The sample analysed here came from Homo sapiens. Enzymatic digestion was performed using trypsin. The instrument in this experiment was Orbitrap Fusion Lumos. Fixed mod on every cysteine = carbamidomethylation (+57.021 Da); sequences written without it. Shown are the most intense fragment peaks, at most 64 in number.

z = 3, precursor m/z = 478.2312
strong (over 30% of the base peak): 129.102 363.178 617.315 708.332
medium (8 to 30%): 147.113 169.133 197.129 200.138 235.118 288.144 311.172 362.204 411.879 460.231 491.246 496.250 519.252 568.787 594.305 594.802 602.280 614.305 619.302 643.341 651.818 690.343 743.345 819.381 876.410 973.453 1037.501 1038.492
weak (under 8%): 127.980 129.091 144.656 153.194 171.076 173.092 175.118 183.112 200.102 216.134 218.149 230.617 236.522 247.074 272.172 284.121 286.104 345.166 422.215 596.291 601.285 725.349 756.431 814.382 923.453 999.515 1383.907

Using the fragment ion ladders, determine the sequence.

Charge 3+ and m/z 478.2312 put the neutral mass of the precursor at 1431.672 Da.

y fragments, read from the C-terminus, starting with one water and one proton (19.018):
y1 147.113: +128.095 = K
y2 218.149: +71.036 = A
y4 362.204: +144.055 = a gap (could be G + S, in either order)
y5 491.246: +129.042 = E
y6 619.302: +128.056 = Q
y7 690.343: +71.041 = A
y8 819.381: +129.038 = E
y9 876.410: +57.029 = G
y10 973.453: +97.043 = P
Delta mass, final y ion to intact peptide (MH+): 459.23 = residues left unassigned

b ladder (N-terminus first), start = proton (1.007):
b2 235.118: +234.111 = a gap (could be A + Y, or F + S, or H + P, in either order)
b? 363.178: +128.060 = a gap (could be Q, or A + G, in either order)
b? 460.231: +97.053 = P
b? 614.305: +154.074 = a gap (could be G + P, in either order)
b? 743.345: +129.040 = E
b? 814.382: +71.037 = A

Partial sequence: [gap 234.111][gap 128.060]PPGEAQE[gap 144.055]AK.

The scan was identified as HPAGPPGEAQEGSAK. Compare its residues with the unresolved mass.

Gap 234.111 -> HP (234.112)
Gap 128.060 -> AG (128.059)
Gap 144.055 -> GS (144.053)
Peptide mass: 1431.674 Da (calculated).

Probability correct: 0.99
Interpreted peaks: 129.102 [y1-H2O]; 147.113 [y1]; 173.092 [y4-NH3^2]; 200.102 [int. AQ]; 218.149 [y2]; 230.617 [b5^2]; 235.118 [b2]; 284.121 [int. PGE]; 288.144 [b3-H2O]; 345.166 [b4-H2O]; 362.204 [y4]; 363.178 [b4]; 460.231 [b5]; 491.246 [y5]; 596.291 [b7-H2O]; 601.285 [y6-H2O]; 602.280 [y6-NH3]; 614.305 [b7]; 619.302 [y6]; 690.343 [y7]; 743.345 [b8]; 814.382 [b9]; 819.381 [y8]; 876.410 [y9]; 973.453 [y10]
Probable second peptide in the scan: AKPVNSKPDSAYR (3+, m/z 478.26): 175.118 [y1]; 200.138 [b2]; 496.250 [y4]; 708.332 [y6]; 923.453 [y8]; 1037.501 [y9]